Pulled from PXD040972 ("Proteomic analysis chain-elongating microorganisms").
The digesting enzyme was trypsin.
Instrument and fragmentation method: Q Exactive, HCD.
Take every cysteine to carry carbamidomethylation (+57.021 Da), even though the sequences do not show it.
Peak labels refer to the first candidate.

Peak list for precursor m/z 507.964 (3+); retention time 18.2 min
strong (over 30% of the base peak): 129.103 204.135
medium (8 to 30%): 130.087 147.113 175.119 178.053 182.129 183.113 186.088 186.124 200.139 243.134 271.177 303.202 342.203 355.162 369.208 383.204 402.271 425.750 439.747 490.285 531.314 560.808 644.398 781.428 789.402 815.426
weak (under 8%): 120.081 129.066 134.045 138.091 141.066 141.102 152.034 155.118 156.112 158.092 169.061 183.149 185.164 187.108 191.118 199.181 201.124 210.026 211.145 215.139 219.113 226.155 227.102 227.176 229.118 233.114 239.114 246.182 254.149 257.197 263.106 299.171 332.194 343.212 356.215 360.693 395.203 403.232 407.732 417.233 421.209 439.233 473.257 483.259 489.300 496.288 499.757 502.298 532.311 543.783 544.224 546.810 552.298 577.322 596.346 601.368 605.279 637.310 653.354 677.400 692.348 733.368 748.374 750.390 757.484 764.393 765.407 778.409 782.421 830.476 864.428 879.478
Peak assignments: y1 at 147.113 | y2 at 204.135 | y3 at 303.202 | y4 at 402.271 | y5 at 531.314 | y6 at 644.398 | y7 at 757.484 | b2 at 257.197 | b2++ at 129.103 | b6 at 765.407 | b6++ at 383.204 | b7++ at 439.747 | b8++ at 496.288 | b9++ at 560.808 | y1-NH3 at 130.087 | y2-H2O at 186.124 | y2-NH3 at 187.108 | b6-NH3 at 748.374 | b9-NH3++ at 552.298 | internal IEV at 342.203 | internal LIE at 356.215
Proposed peptide: KKEQNHLIEVVGK
ID confidence: 0.75
Observed mass: 1520.870 Da